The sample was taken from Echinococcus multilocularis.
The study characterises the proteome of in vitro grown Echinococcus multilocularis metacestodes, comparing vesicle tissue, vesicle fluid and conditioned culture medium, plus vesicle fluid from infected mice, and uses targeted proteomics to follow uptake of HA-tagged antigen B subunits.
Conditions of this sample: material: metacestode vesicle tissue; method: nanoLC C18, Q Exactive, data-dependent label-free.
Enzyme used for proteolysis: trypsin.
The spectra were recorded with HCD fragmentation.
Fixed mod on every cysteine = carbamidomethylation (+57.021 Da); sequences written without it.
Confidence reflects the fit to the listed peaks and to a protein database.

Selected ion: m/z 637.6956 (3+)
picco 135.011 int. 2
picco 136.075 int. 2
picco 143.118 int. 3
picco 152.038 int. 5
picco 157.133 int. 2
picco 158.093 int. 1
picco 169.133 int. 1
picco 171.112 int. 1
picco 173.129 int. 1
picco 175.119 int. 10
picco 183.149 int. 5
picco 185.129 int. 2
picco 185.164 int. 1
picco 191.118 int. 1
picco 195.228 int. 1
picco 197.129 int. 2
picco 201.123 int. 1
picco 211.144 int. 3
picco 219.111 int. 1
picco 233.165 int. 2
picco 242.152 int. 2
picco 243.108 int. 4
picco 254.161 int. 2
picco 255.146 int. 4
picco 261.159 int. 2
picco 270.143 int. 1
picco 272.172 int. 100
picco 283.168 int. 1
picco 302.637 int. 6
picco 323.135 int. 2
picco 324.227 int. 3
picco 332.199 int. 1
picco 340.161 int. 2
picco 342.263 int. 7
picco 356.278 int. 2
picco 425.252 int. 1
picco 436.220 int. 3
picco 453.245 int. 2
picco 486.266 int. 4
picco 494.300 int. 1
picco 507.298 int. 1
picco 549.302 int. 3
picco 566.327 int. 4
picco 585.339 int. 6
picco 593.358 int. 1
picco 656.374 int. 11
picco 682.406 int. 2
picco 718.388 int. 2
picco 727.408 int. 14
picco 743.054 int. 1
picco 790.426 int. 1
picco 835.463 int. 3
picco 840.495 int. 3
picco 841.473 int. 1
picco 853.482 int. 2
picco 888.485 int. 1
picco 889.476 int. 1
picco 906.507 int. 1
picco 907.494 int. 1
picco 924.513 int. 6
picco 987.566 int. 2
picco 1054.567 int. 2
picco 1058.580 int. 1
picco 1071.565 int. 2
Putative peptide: AGNPILSTVAFLAAVVDPR - 99%
Modifications: none | Calculated monoisotopic mass: 1910.0625 Da | Matched intensity: 82% | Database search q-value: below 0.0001 | Protein: SWI:SNF complex subunit SMARCC2 (EmuJ_001118700, A0A068YJG8) | Protein positions: 801-819 | Species: Echinococcus multilocularis
Annotation:
ion	m/z
int. VA-CO	143.118
int. LA-CO	157.133
y1-NH3	158.093
int. VA	171.112
int. LS-CO	173.129
y1	175.119
int. PI-CO	183.149
int. LA	185.129
int. AF-CO	191.118
int. LS	201.123
int. PI	211.144
int. AF	219.111
int. FL-CO	233.165
int. AAV	242.152
b3	243.108
y2-H2O	254.161
y2-NH3	255.146
int. FL	261.159
y2	272.172
b4-NH3	323.135
int. PIL	324.227
int. AFL	332.199
b4	340.161
a5	425.252
b5-NH3	436.220
b5	453.245
y4	486.266
b6-NH3	549.302
b6	566.327
y5	585.339
y6	656.374
y7	727.408
b9-H2O	835.463
y8	840.495
b9	853.482
b10-H2O	906.507
b10-NH3	907.494
b10	924.513
y9	987.566
b11-NH3	1054.567